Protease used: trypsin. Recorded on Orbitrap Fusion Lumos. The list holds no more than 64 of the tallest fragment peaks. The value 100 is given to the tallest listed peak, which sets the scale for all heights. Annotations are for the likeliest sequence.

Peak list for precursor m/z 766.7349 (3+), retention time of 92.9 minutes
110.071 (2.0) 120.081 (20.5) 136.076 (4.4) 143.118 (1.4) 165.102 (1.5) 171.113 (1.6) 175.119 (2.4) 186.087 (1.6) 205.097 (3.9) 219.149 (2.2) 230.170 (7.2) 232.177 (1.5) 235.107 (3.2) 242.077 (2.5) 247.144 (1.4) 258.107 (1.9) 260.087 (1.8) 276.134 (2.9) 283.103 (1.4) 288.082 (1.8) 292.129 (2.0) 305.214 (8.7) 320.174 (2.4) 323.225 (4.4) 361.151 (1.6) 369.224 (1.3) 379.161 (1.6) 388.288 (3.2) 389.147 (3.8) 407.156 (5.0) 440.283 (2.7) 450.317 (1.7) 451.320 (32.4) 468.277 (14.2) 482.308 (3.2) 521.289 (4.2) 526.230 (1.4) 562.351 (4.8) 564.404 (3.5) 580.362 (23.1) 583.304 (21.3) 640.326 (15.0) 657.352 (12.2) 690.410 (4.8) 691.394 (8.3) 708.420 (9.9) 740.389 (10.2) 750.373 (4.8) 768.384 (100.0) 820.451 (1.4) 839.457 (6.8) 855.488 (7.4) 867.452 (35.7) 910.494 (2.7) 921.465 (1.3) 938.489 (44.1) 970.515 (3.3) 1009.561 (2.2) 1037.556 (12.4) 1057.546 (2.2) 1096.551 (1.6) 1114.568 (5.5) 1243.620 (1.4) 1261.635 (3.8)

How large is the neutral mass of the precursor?
Computed: 2297.183 Da. Method: (m/z − 1.00728) × 3.

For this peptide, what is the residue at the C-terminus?
Lysine [K].

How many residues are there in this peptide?
A total of 15 residues.

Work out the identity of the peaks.
mz,ion
120.081,imm F
136.076,imm Y
143.118,VA-CO internal
171.113,VA internal
186.087,GQ internal
205.097,FG internal
219.149,VF-CO internal
242.077,GSD-H2O internal
247.144,VF internal
258.107,QE internal
260.087,GSD internal
276.134,FQ internal
292.129,FGS internal
305.214,tag ion
407.156,FGSD internal
440.283,a1
451.320,y1
468.277,b1
562.351,y2-H2O
580.362,y2
583.304,b2
640.326,b3
690.410,y3-H2O
691.394,y3-NH3
708.420,y3
740.389,a4
750.373,b4-H2O
768.384,b4
839.457,a5
855.488,y4
867.452,b5
910.494,a6
921.465,b6-NH3
938.489,b6
970.515,y5
1009.561,a7
1037.556,b7
1057.546,y6
1096.551,y7-H2O
1114.568,y7
1243.620,y8-H2O
1261.635,y8

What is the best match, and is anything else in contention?
[+304.2071]-YDGQVAVFGSDFQEK[+304.2071] (firm)